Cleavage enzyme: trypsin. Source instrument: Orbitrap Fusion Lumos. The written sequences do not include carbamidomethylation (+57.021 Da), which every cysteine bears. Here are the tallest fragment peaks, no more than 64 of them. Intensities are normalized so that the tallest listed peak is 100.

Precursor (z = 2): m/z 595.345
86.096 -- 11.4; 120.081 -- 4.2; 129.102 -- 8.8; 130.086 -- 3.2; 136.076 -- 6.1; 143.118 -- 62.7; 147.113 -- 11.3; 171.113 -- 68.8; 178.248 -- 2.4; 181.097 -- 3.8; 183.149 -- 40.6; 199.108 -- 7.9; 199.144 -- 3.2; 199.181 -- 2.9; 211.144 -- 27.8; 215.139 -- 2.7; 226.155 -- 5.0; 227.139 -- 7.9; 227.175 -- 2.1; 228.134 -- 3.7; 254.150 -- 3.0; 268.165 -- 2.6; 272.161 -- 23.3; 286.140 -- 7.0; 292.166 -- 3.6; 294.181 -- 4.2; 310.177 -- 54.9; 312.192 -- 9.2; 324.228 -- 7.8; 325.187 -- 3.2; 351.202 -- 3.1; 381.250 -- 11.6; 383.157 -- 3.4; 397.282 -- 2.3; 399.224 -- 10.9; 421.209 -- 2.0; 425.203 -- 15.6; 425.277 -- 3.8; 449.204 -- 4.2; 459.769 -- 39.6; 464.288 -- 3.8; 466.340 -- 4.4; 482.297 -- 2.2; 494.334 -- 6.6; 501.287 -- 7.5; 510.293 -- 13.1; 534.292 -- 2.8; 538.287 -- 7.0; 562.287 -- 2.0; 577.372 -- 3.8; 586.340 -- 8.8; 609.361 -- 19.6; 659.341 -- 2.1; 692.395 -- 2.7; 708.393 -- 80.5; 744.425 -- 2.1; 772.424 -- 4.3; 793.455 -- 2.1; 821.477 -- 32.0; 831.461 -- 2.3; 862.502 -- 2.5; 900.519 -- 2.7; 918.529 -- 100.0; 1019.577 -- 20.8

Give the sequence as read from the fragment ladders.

The 2+ precursor ion, m/z 595.345, has neutral mass 1188.675 Da.

In the y series, reading runs from the C-terminus and begins at water plus a proton (19.018):
y1 147.113: +128.095 = K
y2 310.177: +163.064 = Y
y3 425.203: +115.026 = D
y4 538.287: +113.084 = L/I
y6 708.393: +170.106 = tentatively A + V, or G + L/I, order unknown
y7 821.477: +113.084 = L/I
y8 918.529: +97.052 = P
y9 1019.577: +101.048 = T
Gap between the last y ion and the whole peptide (MH+): 170.11 = tentatively A + V, or G + L/I, order unknown

b series from the N-terminal end, starting value H+ (1.007):
b2 171.113: +170.106 = tentatively A + V, or G + L/I, order unknown
b3 272.161: +101.048 = T
b5 482.297: +210.136 = tentatively L/I + P, order unknown

Partial sequence: [gap 170.106]TPL[gap 170.106]LDYK. I and L are not distinguished.

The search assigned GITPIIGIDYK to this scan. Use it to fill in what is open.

The gap of 170.106 is GI, calculated 170.106.
The gap of 170.106 is IG, calculated 170.106.
Its calculated mass is 1188.675 Da, and the precursor gives 1188.675.

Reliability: 0.99
Ion assignments:
ion	m/z
y1	147.113
y2	310.177
y3	425.203
y4	538.287
y6	708.393
y7	821.477
y8	918.529
y8 2+	459.769
y9	1019.577
y9 2+	510.293
b2	171.113
b3	272.161
b5	482.297
y1-H2O	129.102
y1-NH3	130.086
y2-H2O	292.166
y8-H2O	900.519
y9-H2O 2+	501.287
b3-H2O	254.150
b4-H2O	351.202
b5-H2O	464.288
b6-H2O	577.372
b9-H2O	862.502
a2	143.118
precursor-H2O 2+	586.340
TP-H2O internal	181.097
PI-CO internal	183.149
TP internal	199.108
II-CO internal	199.181
PI internal	211.144
IT internal	215.139
II internal	227.175
GID internal	286.140
ITP-H2O internal	294.181
ITP internal	312.192
PII internal	324.228
PIIG internal	381.250
IIGI internal	397.282
IGID internal	399.224
ITPI internal	425.277
GIDY internal	449.204
PIIGI internal	494.334
PIIGID internal	609.361
imm(L/I)	86.096
imm(Y)	136.076